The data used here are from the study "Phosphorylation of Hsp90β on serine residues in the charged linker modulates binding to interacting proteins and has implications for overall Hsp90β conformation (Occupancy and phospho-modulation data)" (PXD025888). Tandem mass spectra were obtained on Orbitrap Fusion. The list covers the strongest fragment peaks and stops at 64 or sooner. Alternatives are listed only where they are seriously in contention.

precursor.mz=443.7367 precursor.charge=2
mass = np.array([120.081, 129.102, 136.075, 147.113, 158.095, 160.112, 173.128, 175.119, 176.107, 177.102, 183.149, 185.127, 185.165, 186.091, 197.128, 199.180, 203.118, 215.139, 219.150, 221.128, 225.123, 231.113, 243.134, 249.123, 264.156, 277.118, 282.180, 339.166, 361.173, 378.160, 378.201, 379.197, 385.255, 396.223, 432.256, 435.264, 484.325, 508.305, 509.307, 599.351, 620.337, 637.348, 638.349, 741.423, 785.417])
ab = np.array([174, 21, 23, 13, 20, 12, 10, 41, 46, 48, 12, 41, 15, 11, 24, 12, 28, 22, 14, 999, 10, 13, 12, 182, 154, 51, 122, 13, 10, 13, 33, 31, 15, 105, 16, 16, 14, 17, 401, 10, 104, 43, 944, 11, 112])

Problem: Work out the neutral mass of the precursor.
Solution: 885.459 Da = 2 × (m/z − 1.00728).

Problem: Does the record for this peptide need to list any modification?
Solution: Yes, report a heavy SILAC label on R7.

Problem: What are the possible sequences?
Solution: TFEINPR(+10.01)
Match probability: 0.99
Alternative assignments: -

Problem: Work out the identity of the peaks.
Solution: 120.081 (immonium F), 185.127 (y1), 215.139 (internal-EI-28), 221.128 (a2), 225.123 (internal-EI-18), 231.113 (b2-18), 243.134 (internal-EI), 249.123 (b2), 277.118 (internal-FE), 282.180 (y2), 379.197 (y3-17), 396.223 (y3), 509.307 (y4), 620.337 (y5-18), 638.349 (y5), 785.417 (y6)

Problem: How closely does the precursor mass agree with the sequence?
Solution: The mass error is +0.5 ppm, as the calculated m/z is 443.7365.

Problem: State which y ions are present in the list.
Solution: y1, y2, y3, y4, y5 and y6.

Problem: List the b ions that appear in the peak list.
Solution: b2.